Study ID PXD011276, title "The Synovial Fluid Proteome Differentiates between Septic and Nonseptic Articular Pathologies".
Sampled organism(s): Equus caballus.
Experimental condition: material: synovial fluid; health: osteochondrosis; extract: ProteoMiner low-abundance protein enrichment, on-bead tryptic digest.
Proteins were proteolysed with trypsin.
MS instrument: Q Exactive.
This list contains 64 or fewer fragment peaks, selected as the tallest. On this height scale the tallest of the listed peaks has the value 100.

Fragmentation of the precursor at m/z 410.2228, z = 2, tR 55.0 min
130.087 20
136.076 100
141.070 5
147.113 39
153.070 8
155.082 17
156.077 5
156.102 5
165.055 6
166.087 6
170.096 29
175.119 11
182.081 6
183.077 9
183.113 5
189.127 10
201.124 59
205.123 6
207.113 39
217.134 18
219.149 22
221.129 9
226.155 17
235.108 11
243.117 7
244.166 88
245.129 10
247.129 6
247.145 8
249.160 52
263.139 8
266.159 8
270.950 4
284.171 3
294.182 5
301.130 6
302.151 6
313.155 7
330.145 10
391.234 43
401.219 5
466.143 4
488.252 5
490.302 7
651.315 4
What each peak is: 147.113 = y(1) +K, 244.166 = y(2) +P, 391.234 = y(3) +F, 490.302 = y(4) +V, 183.077 = b(2) +(-17.03)-QA, 330.145 = b(3) +F, 130.087 = y(1)-NH3, 226.155 = y(2)-H2O, 155.082 = a(2), 302.151 = a(3), 401.219 = precursor-H2O++
Putative peptide: (-17.03)-QAFVFPK - 0.99
Formula: C42H58N8O9
Calculated monoisotopic mass: 818.4327 Da
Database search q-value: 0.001
From protein: Pentraxin family member (CRP, F6PZG1)
Residues: 26-32
Residues the ladder does not order: Q1-A2